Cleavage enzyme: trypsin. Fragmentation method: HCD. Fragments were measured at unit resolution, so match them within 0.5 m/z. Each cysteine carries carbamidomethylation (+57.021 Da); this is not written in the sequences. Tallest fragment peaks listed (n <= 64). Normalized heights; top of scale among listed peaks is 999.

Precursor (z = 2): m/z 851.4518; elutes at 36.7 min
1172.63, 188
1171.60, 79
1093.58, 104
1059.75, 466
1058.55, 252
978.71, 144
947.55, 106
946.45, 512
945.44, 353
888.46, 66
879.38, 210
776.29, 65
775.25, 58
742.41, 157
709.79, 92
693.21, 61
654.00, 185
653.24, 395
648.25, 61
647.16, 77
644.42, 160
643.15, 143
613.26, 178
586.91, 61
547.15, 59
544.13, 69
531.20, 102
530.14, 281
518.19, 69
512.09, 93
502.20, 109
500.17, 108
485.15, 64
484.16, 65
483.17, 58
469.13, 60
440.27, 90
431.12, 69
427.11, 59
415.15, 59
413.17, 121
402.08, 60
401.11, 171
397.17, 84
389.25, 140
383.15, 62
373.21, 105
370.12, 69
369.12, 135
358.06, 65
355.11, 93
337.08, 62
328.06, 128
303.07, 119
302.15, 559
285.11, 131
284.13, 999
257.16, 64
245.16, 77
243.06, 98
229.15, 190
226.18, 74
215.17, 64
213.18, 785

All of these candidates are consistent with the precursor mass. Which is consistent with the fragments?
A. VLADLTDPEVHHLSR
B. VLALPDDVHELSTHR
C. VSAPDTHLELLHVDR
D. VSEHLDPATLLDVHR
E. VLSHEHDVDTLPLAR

Answer: B
Number of matched b and y ions: 5 for A, 14 for B, 2 for C, 2 for D and 2 for E.

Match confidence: 0.99
Annotated peaks:
* 413.17 = y3
* 500.17 = y4
* 613.26 = y5
* 742.41 = y6
* 879.38 = y7
* 440.27 = y7(2+)
* 1093.58 = y9
* 547.15 = y9(2+)
* 653.24 = y11(2+)
* 709.79 = y12(2+)
* 213.18 = b2
* 284.13 = b3
* 397.17 = b4
* 483.17 = y4-NH3
* 431.12 = y7-H2O(2+)
* 644.42 = y11-H2O(2+)